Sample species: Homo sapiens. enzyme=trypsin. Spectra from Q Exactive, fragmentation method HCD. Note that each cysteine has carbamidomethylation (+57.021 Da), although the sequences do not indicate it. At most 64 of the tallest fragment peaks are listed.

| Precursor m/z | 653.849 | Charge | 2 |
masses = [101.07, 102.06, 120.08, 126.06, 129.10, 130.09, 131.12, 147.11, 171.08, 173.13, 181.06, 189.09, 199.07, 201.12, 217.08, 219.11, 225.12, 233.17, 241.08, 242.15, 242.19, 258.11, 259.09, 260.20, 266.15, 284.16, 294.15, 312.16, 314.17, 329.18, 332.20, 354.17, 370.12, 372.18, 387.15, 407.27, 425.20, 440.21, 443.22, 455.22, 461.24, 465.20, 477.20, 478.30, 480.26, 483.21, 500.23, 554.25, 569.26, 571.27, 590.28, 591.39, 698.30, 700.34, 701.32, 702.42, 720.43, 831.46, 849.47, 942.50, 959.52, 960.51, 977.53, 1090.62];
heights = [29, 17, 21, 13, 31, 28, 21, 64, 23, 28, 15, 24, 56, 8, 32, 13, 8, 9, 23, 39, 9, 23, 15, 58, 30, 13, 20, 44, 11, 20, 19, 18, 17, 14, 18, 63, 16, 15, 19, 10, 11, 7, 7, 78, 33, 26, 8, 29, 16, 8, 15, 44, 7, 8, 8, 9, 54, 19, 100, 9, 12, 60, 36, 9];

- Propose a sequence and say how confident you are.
  1. ESLQEEIAFLK	confident, 99%

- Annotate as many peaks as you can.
  101.07 Imm-Q, 102.06 a1, 120.08 Imm-F, 129.10 y1-H2O, 130.09 y1-NH3, 147.11 y1, 173.13 int. SL-CO, 189.09 a2, 199.07 b2-H2O, 201.12 int. SL, 217.08 b2, 219.11 int. AF, 241.08 int. EE-H2O, 242.15 int. LQ, 242.19 y2-H2O, 258.11 int. QE, 259.09 int. EE, 260.20 y2, 312.16 b3-H2O, 314.17 int. EIA, 329.18 int. SLQ, 332.20 int. IAF, 354.17 int. EEI-H2O, 372.18 int. EEI, 387.15 int. QEE, 407.27 y3, 440.21 b4-H2O, 443.22 int. EEIA, 461.24 int. EIAF, 478.30 y4, 480.26 y8-H2O 2+, 500.23 int. LQEE, 569.26 b5-H2O, 591.39 y5, 698.30 b6-H2O, 702.42 y6-H2O, 720.43 y6, 831.46 y7-H2O, 849.47 y7, 959.52 y8-H2O, 960.51 y8-NH3, 977.53 y8, 1090.62 y9

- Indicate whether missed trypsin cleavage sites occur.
  The peptide contains none.

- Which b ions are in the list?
  b2.

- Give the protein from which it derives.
  Vimentin (VIM, P08670), residues 225 to 235.

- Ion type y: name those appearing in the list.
  y1, y2, y3, y4, y5, y6, y7, y8 and y9.